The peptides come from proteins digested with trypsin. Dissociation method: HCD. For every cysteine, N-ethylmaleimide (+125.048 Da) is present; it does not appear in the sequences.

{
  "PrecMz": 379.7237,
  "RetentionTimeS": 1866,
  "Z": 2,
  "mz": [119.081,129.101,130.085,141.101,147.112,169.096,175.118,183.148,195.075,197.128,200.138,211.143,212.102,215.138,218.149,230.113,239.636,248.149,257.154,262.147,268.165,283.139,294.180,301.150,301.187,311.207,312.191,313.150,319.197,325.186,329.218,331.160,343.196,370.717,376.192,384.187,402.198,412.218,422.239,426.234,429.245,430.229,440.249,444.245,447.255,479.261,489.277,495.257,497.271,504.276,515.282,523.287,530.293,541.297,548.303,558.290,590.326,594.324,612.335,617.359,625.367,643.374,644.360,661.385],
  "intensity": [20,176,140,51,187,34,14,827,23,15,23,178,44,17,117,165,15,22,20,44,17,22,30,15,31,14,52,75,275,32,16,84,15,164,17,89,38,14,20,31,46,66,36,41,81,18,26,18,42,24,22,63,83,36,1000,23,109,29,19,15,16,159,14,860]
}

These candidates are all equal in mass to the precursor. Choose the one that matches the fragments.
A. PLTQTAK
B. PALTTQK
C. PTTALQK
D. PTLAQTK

Selected: A, PLTQTAK.

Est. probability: 99%
Peaks accounted for: 129.101 (y1-H2O+), 130.085 (y1-NH3+), 147.112 (y1+), 183.148 (a2+), 197.128 (LT-H2O internal), 200.138 (y2-H2O+), 211.143 (b2+), 212.102 (TQ-H2O internal), 215.138 (LT internal), 218.149 (y2+), 230.113 (TQ internal), 283.139 (QTA-H2O internal), 294.180 (b3-H2O+), 301.150 (QTA internal), 301.187 (y3-H2O+), 312.191 (b3+), 313.150 (TQT-H2O internal), 319.197 (y3+), 325.186 (LTQ-H2O internal), 331.160 (TQT internal), 343.196 (LTQ internal), 370.717 (precursor-H2O++), 402.198 (TQTA internal), 422.239 (b4-H2O+), 429.245 (y4-H2O+), 430.229 (y4-NH3+), 440.249 (b4+), 444.245 (LTQT internal), 447.255 (y4+), 523.287 (b5-H2O+), 530.293 (y5-H2O+), 541.297 (b5+), 548.303 (y5+), 594.324 (b6-H2O+), 612.335 (b6+), 643.374 (y6-H2O+), 644.360 (y6-NH3+), 661.385 (y6+)